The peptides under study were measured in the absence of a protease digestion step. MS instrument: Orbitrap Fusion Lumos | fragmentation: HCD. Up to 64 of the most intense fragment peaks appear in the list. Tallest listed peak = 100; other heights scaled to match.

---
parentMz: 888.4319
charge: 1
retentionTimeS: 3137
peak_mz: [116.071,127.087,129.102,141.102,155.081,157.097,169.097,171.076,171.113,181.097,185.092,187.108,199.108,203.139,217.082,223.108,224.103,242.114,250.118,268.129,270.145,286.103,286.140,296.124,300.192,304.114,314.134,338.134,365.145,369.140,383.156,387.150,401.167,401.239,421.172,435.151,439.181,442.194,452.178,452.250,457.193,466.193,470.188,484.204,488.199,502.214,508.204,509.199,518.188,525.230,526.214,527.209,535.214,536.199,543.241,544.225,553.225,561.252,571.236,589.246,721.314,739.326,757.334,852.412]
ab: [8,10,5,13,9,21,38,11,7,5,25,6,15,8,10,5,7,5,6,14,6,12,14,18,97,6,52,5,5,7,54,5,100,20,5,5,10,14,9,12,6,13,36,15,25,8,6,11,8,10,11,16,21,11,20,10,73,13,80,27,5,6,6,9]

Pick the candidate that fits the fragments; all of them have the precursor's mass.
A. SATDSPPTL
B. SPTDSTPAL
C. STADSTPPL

SPTDSTPAL, option B.

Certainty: firm
Peak annotations: 401.167 b4 | 300.192 y3 | 571.236 b6-H2O | 383.156 b4-H2O | 314.134 internal PTD | 169.097 internal PA | 470.188 b5-H2O | 589.246 b6 | 185.092 b2 | 488.199 b5 | 157.097 a2 | 401.239 y4 | 296.124 internal PTD-H2O | 199.108 internal PT | 286.140 b3 | 561.252 a6 | 141.102 internal PA-CO | 286.103 internal TDS-H2O | 217.082 internal TD | 502.214 internal PTDST | 203.139 y2 | 171.113 internal PT-CO | 757.334 b8 | 739.326 b8-H2O | 270.145 internal TPA | 304.114 internal TDS | 181.097 internal PT-H2O